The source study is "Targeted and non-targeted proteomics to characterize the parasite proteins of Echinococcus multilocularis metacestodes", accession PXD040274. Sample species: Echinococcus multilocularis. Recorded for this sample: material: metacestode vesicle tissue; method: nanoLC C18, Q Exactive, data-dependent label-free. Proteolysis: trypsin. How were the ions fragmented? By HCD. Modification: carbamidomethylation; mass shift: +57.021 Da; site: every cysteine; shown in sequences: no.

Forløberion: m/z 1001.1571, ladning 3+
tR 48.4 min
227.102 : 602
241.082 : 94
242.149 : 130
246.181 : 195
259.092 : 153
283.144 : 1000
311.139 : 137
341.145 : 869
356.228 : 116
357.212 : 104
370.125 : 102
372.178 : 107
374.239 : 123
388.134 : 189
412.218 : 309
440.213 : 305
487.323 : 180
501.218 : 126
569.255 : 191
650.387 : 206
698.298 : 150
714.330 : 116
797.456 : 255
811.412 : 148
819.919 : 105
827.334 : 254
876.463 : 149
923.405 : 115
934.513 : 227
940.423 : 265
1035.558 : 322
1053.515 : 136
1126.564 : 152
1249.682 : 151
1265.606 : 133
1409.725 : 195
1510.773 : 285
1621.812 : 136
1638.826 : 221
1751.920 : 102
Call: FYPENVEEELIQTCTITHFYLQVK, 99%
Mods: only the fixed ones
Elemental formula: C138H205N31O42S
Precursor error: -2.8 ppm
Bonds covered: 14 of 23
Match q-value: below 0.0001
Protein: Antigen II/3 (elp, Q05768)
Taxon: Echinococcus multilocularis
Neutral mass: 3000.449 Da
Fragment matches: a2 = 283.144, int(PEN) = 341.145, int(PE) = 227.102, y8 = 1035.558, int(PENV) = 440.213, y12 = 1510.773, y6 = 797.456, y7 = 934.513, y13 = 1638.826, y5 = 650.387, y2 = 246.181, y11 = 1409.725, int(PENVE) = 569.255, int(EEE) = 388.134, y4 = 487.323, int(EE) = 259.092, y18²⁺ = 1126.564, y10 = 1249.682, int(PENVEE) = 698.298, y14²⁺ = 876.463, y13-NH3²⁺ = 811.412, b2 = 311.139, y13-NH3 = 1621.812, int(IQ) = 242.149, int(EEEL) = 501.218, y3 = 374.239, y3-H2O = 356.228, int(EEL) = 372.178, y13²⁺ = 819.919, y3-NH3 = 357.212, y14 = 1751.920, int(EEE-H2O) = 370.125, int(EE-H2O) = 241.082